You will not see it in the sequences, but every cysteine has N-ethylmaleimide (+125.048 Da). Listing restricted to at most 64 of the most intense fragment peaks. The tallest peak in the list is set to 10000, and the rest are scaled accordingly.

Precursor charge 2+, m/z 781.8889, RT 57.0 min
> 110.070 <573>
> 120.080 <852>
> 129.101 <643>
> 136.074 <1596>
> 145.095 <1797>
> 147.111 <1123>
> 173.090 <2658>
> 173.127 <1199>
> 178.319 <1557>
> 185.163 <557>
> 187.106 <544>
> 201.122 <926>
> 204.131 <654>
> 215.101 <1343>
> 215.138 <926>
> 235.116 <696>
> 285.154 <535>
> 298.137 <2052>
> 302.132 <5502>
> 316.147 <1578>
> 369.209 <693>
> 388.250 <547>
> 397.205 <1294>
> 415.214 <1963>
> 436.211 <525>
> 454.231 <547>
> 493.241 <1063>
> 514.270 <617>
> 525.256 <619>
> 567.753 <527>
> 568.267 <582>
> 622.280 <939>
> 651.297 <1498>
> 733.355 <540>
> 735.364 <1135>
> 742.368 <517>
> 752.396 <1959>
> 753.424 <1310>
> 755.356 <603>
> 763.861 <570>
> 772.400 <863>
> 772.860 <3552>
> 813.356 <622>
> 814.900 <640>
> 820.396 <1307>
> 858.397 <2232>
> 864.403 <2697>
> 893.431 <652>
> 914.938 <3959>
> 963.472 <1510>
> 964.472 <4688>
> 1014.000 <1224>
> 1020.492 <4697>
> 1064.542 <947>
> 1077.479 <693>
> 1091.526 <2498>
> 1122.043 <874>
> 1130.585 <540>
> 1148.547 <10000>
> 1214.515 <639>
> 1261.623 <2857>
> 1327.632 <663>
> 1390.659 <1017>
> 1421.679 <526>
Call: TAEIGAGVELEGMSAK (confidence 0.99)
PTMs: none | Theoretical neutral mass: 1561.7658 Da | Precursor error: -1.6 ppm | Share of listed intensity explained: 47% | Cleavages seen: 11 of 15 | Measured neutral mass: 1561.763 Da | Order taken from the database: T1-A2, G12-A15
Annotated peaks: {"129.101": "y1-H2O", "145.095": "a2", "147.111": "y1", "173.090": "b2", "201.122": "y2-NH3", "285.154": "int(GAGV)", "302.132": "b3", "397.205": "b4-H2O", "415.214": "b4", "493.241": "y5", "525.256": "b6-H2O", "622.280": "y6", "735.364": "y7", "864.403": "y8", "963.472": "y9", "1020.492": "y10", "1091.526": "y11", "1148.547": "y12", "1261.623": "y13"}

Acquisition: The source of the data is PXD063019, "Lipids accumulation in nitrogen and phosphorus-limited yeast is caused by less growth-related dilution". The study's record names Yarrowia lipolytica and Rhodotorula toruloides. The sample: strain: IFO0880; material: cells; method: label-free data-dependent acquisition, Orbitrap Fusion Lumos. For digestion, trypsin was used. The fragments were produced by HCD.